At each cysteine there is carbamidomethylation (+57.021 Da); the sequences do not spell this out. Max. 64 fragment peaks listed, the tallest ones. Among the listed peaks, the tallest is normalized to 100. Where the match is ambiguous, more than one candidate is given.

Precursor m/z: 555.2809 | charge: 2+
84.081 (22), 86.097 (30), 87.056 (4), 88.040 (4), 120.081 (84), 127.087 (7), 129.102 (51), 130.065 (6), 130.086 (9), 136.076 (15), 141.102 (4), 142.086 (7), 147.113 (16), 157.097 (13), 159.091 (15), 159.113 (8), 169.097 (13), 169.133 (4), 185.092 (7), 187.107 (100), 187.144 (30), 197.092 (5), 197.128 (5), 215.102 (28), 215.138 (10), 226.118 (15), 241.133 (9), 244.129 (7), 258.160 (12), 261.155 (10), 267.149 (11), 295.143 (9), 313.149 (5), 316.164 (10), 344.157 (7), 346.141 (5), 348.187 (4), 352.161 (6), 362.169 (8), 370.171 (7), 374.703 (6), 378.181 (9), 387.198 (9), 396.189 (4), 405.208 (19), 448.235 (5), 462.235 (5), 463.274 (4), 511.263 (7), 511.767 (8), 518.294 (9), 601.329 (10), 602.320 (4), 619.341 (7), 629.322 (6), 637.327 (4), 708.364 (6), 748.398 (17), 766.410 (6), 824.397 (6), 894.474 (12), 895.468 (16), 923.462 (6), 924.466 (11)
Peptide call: WVDMVFANK - 0.90
PTMs: none | Molecular formula: C52H76N12O13S | Precursor mass error: +8.7 ppm | Matched intensity: 32% | Bonds covered: 4 of 8 | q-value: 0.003 | Neutral mass: 1108.547 Da
What each peak is:
  147.113 y1
  261.155 y2
  824.397 y7
  923.462 y8
  462.235 y8(2+)
  129.102 y1-H2O
  130.086 y1-NH3
  244.129 y2-NH3
  258.160 a2
  346.141 VDM internal
  378.181 MVF internal
  84.081 K-NH3 immonium
  87.056 N immonium
  88.040 D immonium
  120.081 F immonium
  159.091 W immonium

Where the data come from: The sample is from Segatella baroniae B14. Conditions of this sample: strain: B14; material: cells; medium: M2-B. Digest: trypsin. Spectra from Q Exactive HF, fragmentation method HCD.